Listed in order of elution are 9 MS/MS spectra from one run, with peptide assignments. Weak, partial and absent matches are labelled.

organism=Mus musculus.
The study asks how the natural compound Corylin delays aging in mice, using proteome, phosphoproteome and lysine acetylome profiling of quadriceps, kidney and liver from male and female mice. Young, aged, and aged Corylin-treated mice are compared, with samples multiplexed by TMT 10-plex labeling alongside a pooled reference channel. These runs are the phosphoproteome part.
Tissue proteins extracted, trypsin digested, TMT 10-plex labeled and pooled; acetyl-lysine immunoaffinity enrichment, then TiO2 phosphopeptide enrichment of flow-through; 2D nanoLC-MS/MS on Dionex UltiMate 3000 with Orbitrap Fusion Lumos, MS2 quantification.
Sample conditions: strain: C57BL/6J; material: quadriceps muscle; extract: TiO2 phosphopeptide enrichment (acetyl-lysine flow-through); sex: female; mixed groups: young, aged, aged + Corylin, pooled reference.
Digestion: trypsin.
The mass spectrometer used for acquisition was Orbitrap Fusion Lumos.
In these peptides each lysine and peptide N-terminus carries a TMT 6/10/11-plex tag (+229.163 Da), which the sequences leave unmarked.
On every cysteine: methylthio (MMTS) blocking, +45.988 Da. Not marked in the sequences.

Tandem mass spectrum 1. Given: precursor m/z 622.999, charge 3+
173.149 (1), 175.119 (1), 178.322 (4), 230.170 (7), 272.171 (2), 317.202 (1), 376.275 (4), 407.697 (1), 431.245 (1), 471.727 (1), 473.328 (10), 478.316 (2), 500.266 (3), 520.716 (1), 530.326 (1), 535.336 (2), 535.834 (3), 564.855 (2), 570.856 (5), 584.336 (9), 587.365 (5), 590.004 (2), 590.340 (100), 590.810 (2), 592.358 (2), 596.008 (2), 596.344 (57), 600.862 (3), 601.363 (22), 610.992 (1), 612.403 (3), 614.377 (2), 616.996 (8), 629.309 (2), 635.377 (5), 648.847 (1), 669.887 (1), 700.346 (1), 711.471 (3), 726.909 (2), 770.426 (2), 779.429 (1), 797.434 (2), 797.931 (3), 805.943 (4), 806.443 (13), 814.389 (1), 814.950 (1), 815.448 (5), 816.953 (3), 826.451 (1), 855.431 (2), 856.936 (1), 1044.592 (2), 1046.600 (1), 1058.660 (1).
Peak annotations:
376.275 y1
473.328 y2
478.316 y6 2+
535.336 y7 2+
570.856 y8 2+
635.377 y9 2+
317.202 b1
431.245 b2
612.403 y3-NH3
711.471 y4-NH3
669.887 y10-H3PO4 2+
726.909 y11-H3PO4 2+
500.266 b3-H3PO4
629.309 b4-H3PO4
700.346 b5-H3PO4
814.389 b6-H3PO4
648.847 b10-H3PO4 2+
590.340 p-H3PO4 3+
616.996 p-H2O 3+
230.170 cleaved tag
Rank 1: SNS(+79.97)EANQVVRPK (prob. 99%)
Cleavages seen: 8 of 11
From protein: E3 ubiquitin-protein ligase UBR3 (Ubr3, Q5U430)
Observed mass: 1865.975 Da

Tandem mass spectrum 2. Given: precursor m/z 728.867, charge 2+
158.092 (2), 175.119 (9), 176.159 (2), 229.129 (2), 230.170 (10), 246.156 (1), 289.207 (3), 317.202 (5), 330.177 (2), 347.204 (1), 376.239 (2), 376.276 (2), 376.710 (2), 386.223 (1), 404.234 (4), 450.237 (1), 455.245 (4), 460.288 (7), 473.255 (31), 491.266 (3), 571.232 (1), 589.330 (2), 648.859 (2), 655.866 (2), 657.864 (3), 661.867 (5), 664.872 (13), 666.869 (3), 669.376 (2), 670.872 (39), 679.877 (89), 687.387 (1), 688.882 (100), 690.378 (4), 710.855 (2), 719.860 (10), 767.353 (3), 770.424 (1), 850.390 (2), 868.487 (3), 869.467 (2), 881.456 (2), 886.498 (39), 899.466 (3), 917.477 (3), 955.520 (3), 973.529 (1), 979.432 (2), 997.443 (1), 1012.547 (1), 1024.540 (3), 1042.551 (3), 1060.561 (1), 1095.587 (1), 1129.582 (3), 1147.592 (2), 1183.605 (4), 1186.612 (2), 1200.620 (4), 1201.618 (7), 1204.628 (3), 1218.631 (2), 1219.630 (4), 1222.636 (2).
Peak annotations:
175.119 y1
246.156 y2
347.204 y3
460.288 y4
589.330 y5
690.378 y6
886.498 y8
317.202 b1
404.234 b2
571.232 b3
767.353 b5
997.443 b7
158.092 y1-NH3
229.129 y2-NH3
330.177 y3-NH3
868.487 y8-H2O
869.467 y8-NH3
955.520 y9-H3PO4
1042.551 y10-H3PO4
386.223 b2-H2O
473.255 b3-H3PO4
669.376 b5-H3PO4
770.424 b6-H3PO4
850.390 b6-H2O
899.466 b7-H3PO4
979.432 b7-H2O
1012.547 b8-H3PO4
289.207 a1
376.239 a2
679.877 p-H3PO4 2+
719.860 p-H2O 2+
230.170 cleaved tag
Rank 1: SSS(+79.97)PVTELTAR (prob. 95%)
Cleavages seen: 9 of 10
From protein: Serine/arginine repetitive matrix protein 2 (Srrm2, Q8BTI8)
Observed mass: 1455.719 Da

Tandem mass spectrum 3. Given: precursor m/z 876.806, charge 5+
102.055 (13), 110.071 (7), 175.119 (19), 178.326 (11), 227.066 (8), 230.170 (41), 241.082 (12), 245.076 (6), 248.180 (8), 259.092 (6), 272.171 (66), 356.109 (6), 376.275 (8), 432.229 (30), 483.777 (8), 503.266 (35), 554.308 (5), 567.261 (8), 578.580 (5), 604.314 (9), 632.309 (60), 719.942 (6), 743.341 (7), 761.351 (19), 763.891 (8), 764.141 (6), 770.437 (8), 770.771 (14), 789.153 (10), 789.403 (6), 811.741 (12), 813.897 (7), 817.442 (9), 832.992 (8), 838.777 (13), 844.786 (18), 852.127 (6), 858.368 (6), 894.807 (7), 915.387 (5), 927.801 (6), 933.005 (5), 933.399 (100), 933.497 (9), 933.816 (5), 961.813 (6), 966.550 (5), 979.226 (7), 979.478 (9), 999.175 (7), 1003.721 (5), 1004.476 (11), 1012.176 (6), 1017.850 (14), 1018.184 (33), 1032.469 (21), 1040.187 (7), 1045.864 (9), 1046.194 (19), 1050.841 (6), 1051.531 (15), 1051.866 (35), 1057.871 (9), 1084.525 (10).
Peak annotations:
175.119 y1
272.171 y2
432.229 b2
503.266 b3
632.309 b4
761.351 b5
933.399 b7
1032.469 b8
966.550 y8-H3PO4
483.777 y8-H3PO4 2+
933.005 y14-H3PO4 2+
743.341 b5-H2O
858.368 b6-H2O
915.387 b7-H2O
604.314 a4
1004.476 a8
227.066 int(ED-H2O)
241.082 int(EE-H2O)
245.076 int(ED)
259.092 int(EE)
102.055 imm. E
230.170 cleaved tag
Rank 1: SDAEEDGVTGS(+79.97)QDEEDSKPKAEEDEILNRS(+79.97)PR (prob. 40%); alternatively SDAEEDGVTGSQDEEDS(+79.97)KPKAEEDEILNRS(+79.97)PR (prob. 40%); alternatively SDAEEDGVT(+79.97)GSQDEEDSKPKAEEDEILNRS(+79.97)PR (prob. 5%)
From protein: Calnexin (Canx, P35564)
Observed mass: 4378.994 Da

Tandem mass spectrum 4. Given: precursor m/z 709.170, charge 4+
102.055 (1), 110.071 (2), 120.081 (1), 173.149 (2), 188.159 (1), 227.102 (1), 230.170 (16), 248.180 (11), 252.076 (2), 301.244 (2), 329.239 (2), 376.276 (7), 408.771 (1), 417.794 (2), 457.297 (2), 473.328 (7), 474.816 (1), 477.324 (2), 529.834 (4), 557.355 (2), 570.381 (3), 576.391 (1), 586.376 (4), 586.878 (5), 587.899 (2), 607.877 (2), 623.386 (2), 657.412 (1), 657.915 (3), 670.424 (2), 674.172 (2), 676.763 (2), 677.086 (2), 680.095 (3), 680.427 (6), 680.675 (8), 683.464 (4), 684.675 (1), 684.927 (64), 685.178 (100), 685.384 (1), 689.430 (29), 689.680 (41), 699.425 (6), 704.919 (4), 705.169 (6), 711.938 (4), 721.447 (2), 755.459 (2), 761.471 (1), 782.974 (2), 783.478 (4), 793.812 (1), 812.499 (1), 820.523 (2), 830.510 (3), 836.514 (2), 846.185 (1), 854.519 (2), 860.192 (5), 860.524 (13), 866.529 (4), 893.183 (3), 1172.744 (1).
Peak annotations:
376.276 y1
473.328 y2
699.425 y4
557.355 y6 2+
607.877 y7 2+
657.412 y8 2+
408.771 b4 2+
529.834 b6 2+
586.376 b7 2+
670.424 b9 2+
782.974 y11-H3PO4 2+
711.938 b10-H3PO4 2+
761.471 b11-H3PO4 2+
684.675 p-H3PO4 4+
704.919 p-NH3 4+
102.055 imm. E
230.170 cleaved tag
586.878 b7 2+ iso1
705.169 p-NH3 4+ iso1
Rank 1: AGTKIELPAT(+79.97)VTGKPEPK (prob. 90%)
Cleavages seen: 10 of 17
From protein: Titin (Ttn, A2ASS6)
Observed mass: 2832.651 Da

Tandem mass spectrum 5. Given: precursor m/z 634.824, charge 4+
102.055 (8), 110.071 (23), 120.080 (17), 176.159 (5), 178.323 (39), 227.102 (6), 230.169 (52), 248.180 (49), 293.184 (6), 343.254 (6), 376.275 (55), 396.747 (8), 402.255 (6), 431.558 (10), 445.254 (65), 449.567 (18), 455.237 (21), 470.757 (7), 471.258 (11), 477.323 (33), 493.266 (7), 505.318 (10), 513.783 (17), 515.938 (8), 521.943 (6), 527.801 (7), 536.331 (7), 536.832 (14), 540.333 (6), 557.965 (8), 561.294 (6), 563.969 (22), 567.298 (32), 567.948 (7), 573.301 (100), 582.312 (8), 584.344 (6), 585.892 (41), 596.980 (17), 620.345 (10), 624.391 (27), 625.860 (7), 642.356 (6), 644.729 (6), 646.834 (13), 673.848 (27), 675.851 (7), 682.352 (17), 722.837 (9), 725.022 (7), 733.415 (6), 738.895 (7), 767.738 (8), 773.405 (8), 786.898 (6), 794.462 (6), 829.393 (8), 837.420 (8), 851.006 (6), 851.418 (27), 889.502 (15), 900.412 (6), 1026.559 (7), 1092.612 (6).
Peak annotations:
376.275 y1
477.323 y2
624.391 y3
1092.612 y7
642.356 b4
722.837 b10 2+
900.412 b13 2+
673.848 b10-H3PO4 2+
786.898 b12-H3PO4 2+
851.418 b13-H3PO4 2+
102.055 imm. E
110.071 imm. H
120.080 imm. F
230.169 cleaved tag
Rank 1: GFAHQHS(+79.97)RVDPEELFTK (prob. 90%)
Cleavages seen: 6 of 16
From protein: Serine/threonine-protein kinase 25 (Stk25, Q9Z2W1)
Observed mass: 2535.267 Da

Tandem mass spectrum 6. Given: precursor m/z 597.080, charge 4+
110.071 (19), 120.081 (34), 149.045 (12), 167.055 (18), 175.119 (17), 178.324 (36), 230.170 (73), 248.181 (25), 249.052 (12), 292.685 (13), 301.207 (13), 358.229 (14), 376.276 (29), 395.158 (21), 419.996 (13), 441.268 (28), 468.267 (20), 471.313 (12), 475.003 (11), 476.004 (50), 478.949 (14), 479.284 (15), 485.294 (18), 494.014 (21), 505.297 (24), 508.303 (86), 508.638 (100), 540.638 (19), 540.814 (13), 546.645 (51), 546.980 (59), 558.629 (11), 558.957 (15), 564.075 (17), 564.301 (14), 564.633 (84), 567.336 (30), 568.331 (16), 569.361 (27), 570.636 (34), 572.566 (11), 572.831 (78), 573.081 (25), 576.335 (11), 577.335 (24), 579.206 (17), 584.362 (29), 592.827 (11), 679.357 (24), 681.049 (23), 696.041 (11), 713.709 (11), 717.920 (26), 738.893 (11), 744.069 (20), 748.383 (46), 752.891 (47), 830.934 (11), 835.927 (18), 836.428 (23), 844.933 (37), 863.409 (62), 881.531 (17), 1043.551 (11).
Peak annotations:
175.119 y1
485.294 y4
584.362 y5
292.685 y5 2+
881.531 y8
441.268 y8 2+
508.303 y14 3+
546.645 y15 3+
301.207 b1
358.229 b2
505.297 b3
576.335 b4
748.383 b6
863.409 b7
679.357 b12 2+
752.891 b13 2+
844.933 b15 2+
468.267 y4-NH3
567.336 y5-NH3
717.920 y13-NH3 2+
835.927 b15-H2O 2+
592.827 p-NH3 4+
120.081 imm. F
230.170 cleaved tag
508.638 y14 3+ iso1
546.980 y15 3+ iso1
836.428 b15-H2O 2+ iso1
Rank 1: AGFAGDDAPRAVFPSIVGRPR (prob. 99%)
Cleavages seen: 12 of 20
Observed mass: 2384.291 Da

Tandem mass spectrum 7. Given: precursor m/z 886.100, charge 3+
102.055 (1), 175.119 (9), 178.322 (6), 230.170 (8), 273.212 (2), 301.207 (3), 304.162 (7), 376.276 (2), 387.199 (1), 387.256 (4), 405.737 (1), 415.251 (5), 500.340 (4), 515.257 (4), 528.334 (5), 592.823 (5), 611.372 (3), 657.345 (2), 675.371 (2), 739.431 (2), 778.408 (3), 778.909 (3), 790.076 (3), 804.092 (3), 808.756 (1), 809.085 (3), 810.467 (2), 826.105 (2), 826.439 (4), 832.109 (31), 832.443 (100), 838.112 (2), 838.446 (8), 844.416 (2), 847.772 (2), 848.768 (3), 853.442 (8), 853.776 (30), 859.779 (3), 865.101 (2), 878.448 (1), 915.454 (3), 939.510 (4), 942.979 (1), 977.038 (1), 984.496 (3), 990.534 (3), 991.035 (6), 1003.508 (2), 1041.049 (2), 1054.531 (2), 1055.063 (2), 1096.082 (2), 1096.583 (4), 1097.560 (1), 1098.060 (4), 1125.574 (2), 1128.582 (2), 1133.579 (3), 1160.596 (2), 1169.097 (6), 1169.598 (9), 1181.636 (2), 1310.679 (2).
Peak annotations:
175.119 y1
304.162 y2
301.207 b1
415.251 b2
528.334 b3
675.371 b4
1003.508 b7
387.199 y3-H3PO4
515.257 y4-H3PO4
844.416 y7-H3PO4
915.454 y8-H3PO4
592.823 y10-H3PO4 2+
657.345 y11-H3PO4 2+
778.408 y13-H3PO4 2+
878.448 y15-H3PO4 2+
611.372 b4-CH4SO
739.431 b5-CH4SO
810.467 b6-CH4SO
939.510 b7-CH4SO
1181.636 b9-CH4SO
1310.679 b10-CH4SO
273.212 a1
387.256 a2
500.340 a3
853.442 p-H3PO4 3+
102.055 imm. E
230.170 cleaved tag
778.909 y13-H3PO4 2+ iso1
Rank 1: ANLM(+15.99)QAEIEELRASLEQT(+79.97)ER (prob. 90%); alternatively ANLM(+15.99)QAEIEELRAS(+79.97)LEQTER (prob. 5%)
Cleavages seen: 7 of 19
From protein: Myosin-4 (Myh4, Q5SX39)
Observed mass: 2655.278 Da

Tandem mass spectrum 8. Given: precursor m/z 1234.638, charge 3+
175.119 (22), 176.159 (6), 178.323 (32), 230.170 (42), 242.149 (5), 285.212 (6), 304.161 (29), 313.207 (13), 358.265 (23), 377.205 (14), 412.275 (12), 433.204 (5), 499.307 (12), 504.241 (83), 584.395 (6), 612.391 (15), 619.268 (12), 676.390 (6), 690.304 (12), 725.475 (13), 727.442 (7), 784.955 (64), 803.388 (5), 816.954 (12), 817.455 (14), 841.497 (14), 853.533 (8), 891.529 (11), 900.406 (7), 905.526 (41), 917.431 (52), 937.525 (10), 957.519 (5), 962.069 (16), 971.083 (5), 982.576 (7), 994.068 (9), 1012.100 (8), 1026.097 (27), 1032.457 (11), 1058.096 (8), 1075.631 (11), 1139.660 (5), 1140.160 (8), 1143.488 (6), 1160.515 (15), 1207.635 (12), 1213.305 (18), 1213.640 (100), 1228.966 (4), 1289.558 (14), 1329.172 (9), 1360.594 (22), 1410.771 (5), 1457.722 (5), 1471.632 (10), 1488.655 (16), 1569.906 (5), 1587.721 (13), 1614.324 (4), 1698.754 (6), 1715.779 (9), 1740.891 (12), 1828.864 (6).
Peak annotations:
175.119 y1
304.161 y2
433.204 y3
504.241 y4
619.268 y5
690.304 y6
803.388 y7
917.431 y8
1032.457 y9
1160.515 y10
1289.558 y11
1360.594 y12
1488.655 y13
1587.721 y14
1715.779 y15
1828.864 y16
377.205 b1
676.390 b4
816.954 b10 2+
937.525 b12 2+
994.068 b13 2+
1058.096 b14 2+
900.406 y8-NH3
1143.488 y10-NH3
1471.632 y13-NH3
1698.754 y15-NH3
412.275 b2-CH4SO
499.307 b3-CH4SO
612.391 b4-CH4SO
725.475 b5-CH4SO
853.533 b6-CH4SO
982.576 b7-CH4SO
1213.305 p-CH4SO 3+
1228.966 p-NH3 3+
242.149 int(LQ)
230.170 cleaved tag
817.455 b10 2+ iso1
Rank 1: M(+15.99)VSLLQEKNDLQLQVQAEQDNLADAEER (prob. 99%)
Cleavages seen: 19 of 27
From protein: Myosin-7 (Myh7, Q91Z83)
Observed mass: 3700.892 Da

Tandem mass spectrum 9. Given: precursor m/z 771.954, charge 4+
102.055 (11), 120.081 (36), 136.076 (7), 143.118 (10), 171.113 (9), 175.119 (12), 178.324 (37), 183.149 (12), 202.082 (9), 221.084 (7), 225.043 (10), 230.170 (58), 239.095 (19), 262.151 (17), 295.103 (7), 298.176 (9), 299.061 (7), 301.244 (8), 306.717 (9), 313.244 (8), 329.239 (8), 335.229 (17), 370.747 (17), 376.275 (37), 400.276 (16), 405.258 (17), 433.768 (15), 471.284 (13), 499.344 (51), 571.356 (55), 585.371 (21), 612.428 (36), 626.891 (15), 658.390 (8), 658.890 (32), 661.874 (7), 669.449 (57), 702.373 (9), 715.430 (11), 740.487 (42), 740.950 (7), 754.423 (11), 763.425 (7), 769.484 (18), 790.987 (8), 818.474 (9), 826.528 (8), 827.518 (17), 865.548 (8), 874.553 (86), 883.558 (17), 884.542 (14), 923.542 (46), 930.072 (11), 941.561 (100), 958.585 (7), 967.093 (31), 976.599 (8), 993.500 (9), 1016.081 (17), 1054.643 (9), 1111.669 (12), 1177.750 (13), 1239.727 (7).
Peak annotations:
175.119 y1
262.151 y2
571.356 y5
661.874 y9 2+
818.474 y12 2+
923.542 y14 2+
1016.081 y16 2+
329.239 b1
400.276 b2
499.344 b3
612.428 b4
669.449 b5
740.487 b6
827.518 b7
884.542 b8
941.561 b9
1054.643 b10
1111.669 b11
1239.727 b12
754.423 y7-H3PO4
769.484 y12-H3PO4 2+
874.553 y14-H3PO4 2+
967.093 y16-H3PO4 2+
301.244 a1
143.118 int(AV-CO)
171.113 int(AV)
202.082 int(SGG)
298.176 int(PLS)
230.170 cleaved tag
Rank 1: VAVLGASGGIGQPLSLLLKNS(+79.97)PLVSR (prob. 90%); alternatively VAVLGASGGIGQPLS(+79.97)LLLKNSPLVSR (prob. 5%)
Cleavages seen: 17 of 25
From protein: Malate dehydrogenase, mitochondrial (Mdh2, P08249)
Observed mass: 3083.787 Da